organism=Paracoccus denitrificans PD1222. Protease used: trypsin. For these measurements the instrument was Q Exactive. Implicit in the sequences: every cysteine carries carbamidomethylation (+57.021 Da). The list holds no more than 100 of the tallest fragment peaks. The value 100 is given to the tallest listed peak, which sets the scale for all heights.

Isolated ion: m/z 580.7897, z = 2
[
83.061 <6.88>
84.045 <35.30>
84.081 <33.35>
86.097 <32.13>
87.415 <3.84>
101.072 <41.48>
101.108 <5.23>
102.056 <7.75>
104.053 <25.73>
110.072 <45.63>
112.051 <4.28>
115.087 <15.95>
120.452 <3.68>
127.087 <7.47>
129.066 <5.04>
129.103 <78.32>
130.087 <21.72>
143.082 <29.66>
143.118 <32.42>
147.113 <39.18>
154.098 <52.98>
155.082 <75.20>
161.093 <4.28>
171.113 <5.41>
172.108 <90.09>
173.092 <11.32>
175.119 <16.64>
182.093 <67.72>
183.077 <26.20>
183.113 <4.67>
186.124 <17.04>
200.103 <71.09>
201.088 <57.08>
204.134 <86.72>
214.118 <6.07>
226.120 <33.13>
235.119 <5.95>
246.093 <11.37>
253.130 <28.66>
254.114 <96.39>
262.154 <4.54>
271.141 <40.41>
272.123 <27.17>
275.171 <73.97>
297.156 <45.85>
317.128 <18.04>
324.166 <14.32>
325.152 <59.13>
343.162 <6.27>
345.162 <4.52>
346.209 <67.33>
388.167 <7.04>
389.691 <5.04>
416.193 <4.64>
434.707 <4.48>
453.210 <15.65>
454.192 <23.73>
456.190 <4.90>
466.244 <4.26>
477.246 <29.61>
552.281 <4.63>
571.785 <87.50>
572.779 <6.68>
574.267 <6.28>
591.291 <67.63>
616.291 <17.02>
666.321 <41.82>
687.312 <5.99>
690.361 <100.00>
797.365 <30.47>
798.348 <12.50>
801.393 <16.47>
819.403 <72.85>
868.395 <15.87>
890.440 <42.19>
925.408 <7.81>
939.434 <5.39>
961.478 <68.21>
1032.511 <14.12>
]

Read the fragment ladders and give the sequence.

The precursor is at m/z 580.7897, its charge is 2+, and its neutral mass is 1159.565 Da.

The y series is read from the C-terminus and starts from water plus a proton (19.018):
y1 147.113: +128.095 = K
y2 204.134: +57.021 = G
y3 275.171: +71.037 = A
y4 346.209: +71.038 = A
y5 477.246: +131.037 = M
y6 591.291: +114.045 = N
y7 690.361: +99.070 = V
y8 819.403: +129.042 = E
y9 890.440: +71.037 = A
y10 961.478: +71.038 = A
y11 1032.511: +71.033 = A
From the last y ion to the intact peptide (MH+): 128.06 = Q

b-ion series, N-terminus onward, starting at 1.007 (a proton):
b2 200.103: +199.096 = a gap that fits A + Q (order open)
b3 271.141: +71.038 = A

The spectrum is assigned to QAAAEVNMAAGK, calculated mass 1159.566 Da.

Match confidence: confident, 99%
Fragment annotation:
m/z 147.11: y1
m/z 204.13: y2
m/z 275.17: y3
m/z 346.21: y4
m/z 477.25: y5
m/z 591.29: y6
m/z 690.36: y7
m/z 819.40: y8
m/z 890.44: y9
m/z 961.48: y10
m/z 1032.51: y11
m/z 200.10: b2
m/z 271.14: b3
m/z 129.10: y1-18
m/z 130.09: y1-17
m/z 186.12: y2-18
m/z 574.27: y6-17
m/z 801.39: y8-18
m/z 182.09: b2-18
m/z 183.08: b2-17
m/z 253.13: b3-18
m/z 254.11: b3-17
m/z 324.17: b4-18
m/z 325.15: b4-17
m/z 453.21: b5-18
m/z 454.19: b5-17
m/z 552.28: b6-18
m/z 666.32: b7-18
m/z 797.37: b8-18
m/z 798.35: b8-17
m/z 868.40: b9-18
m/z 939.43: b10-18
m/z 101.07: a1
m/z 172.11: a2
m/z 571.79: p-18^2
m/z 115.09: int AA-28
m/z 129.07: int AG
m/z 143.08: int AA
m/z 173.09: int AE-28
m/z 201.09: int AE
m/z 214.12: int VN
m/z 246.09: int NM
m/z 272.12: int AAE
m/z 317.13: int NMA
m/z 343.16: int EVN
m/z 345.16: int VNM
m/z 388.17: int NMAA
m/z 416.19: int VNMA
m/z 84.05: E-18 immonium
m/z 84.08: K-17 immonium
m/z 101.11: K immonium
m/z 102.06: E immonium
m/z 104.05: M immonium